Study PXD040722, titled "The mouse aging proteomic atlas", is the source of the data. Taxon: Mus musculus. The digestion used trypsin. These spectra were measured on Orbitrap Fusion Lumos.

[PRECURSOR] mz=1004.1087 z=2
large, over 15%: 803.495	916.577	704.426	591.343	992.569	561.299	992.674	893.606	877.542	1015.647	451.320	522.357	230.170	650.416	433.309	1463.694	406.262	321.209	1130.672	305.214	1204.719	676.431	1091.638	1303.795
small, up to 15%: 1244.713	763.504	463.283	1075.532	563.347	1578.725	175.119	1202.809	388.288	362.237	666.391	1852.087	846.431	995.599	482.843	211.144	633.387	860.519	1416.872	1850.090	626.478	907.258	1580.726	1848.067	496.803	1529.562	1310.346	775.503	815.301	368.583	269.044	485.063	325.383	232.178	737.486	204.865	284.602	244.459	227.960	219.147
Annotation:
451.320	y1+
522.357	y2+
650.416	y3+
763.504	y4+
877.542	y5+
992.569	y6+
1091.638	y7+
1204.719	y8+
1303.795	y9+
1416.872	y10+
406.262	b1+
463.283	b2+
591.343	b3+
704.426	b4+
803.495	b5+
916.577	b6+
1015.647	b7+
1130.672	b8+
1244.713	b9+
433.309	y1-H2O+
633.387	y3-NH3+
860.519	y5-NH3+
563.347	a3+
676.431	a4+
775.503	a5+
995.599	parent-NH3++
305.214	intact tag
Top candidate: [TMTpro]-TGQIVLVN[Deamidated]NIQAK[TMTpro] (99%)
PTMs: a TMTpro tag on the N-terminus, deamidation on N8 and a TMTpro tag on K13 | Formula: C77[13C]14H157N19[15N]4O26 | Calculated monoisotopic mass: 2006.2021 Da | Precursor error: +0.4 ppm | Matched intensity: 64% | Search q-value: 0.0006 | Protein: Dehydrogenase/reductase SDR family member 7C (Dhrs7c, Q8CHS7) | Protein positions: 170-182 | Observed mass: 2006.203 Da | Order not fixed by the main ion series: none